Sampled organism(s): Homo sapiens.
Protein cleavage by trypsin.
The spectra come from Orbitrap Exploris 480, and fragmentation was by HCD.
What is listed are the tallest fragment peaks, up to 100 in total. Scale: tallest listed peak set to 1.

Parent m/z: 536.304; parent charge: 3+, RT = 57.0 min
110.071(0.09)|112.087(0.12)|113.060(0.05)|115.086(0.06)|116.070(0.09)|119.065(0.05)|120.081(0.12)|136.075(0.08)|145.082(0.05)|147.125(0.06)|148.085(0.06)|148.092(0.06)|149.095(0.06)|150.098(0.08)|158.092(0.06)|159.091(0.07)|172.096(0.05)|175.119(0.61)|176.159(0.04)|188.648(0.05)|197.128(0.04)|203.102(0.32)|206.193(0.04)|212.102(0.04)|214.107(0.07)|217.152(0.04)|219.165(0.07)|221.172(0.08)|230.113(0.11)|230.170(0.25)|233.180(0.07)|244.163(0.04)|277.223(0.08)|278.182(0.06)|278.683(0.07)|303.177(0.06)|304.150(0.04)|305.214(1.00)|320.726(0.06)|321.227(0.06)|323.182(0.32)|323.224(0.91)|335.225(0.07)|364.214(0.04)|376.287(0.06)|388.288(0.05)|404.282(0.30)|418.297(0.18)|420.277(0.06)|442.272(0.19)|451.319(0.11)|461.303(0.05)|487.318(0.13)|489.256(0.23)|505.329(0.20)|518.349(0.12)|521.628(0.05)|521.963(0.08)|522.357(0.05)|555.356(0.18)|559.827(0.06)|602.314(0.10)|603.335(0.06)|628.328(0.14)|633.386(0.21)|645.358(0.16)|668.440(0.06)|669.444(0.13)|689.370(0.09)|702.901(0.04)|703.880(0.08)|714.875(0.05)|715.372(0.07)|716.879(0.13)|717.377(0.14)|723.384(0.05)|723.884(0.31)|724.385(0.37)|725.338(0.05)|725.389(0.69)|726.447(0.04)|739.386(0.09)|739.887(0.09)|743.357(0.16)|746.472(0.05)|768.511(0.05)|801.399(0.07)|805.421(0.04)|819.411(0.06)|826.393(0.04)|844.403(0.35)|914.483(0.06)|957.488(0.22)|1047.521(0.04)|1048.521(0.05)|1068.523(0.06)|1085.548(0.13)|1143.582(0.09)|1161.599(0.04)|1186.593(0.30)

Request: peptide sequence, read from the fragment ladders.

Charge 3+ and m/z 536.304 put the neutral mass of the precursor at 1605.890 Da.

Beginning at water plus a proton (19.018), read the y ions from the C-terminus:
y1 175.119: +156.101 = R
y2 303.177: +128.058 = Q
y3 489.256: +186.079 = W
y4 645.358: +156.102 = R
Final y -> MH+: 961.54 = residues left unassigned

b series | from N-terminus | start H+ (1.007):
b1 404.282: +403.275 = V with the terminal +304.21
b2 505.329: +101.047 = T
b3 633.386: +128.057 = Q
b4 746.472: +113.086 = L/I

From b 746.472, y 645.358 and the neutral mass: 216.07 = a gap that could be D + T, or E + S

These steps get as far as (+304.21)-VTQL[gap 216.07]RWQR, leaving the gaps open. Leu and Ile weigh the same, so both are written L.

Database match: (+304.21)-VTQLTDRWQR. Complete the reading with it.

Gap 216.07 -> TD (216.075)
Whole peptide: calculated 1605.891 Da, measured 1605.890.

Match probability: 99%
What each peak is: 112.087 [R-NH3 immonium], 158.092 [y1-NH3], 159.091 [W immonium], 175.119 [y1], 303.177 [y2], 305.214 [tag ion], 323.182 [y4(2+)], 376.287 [a1], 404.282 [b1], 487.318 [b2-H2O], 489.256 [y3], 505.329 [b2], 559.827 [b7(2+)], 602.314 [y9(2+)], 628.328 [y4-NH3], 633.386 [b3], 645.358 [y4], 743.357 [y5-NH3], 746.472 [b4], 844.403 [y6-NH3], 957.488 [y7-NH3], 1085.548 [y8-NH3], 1186.593 [y9-NH3]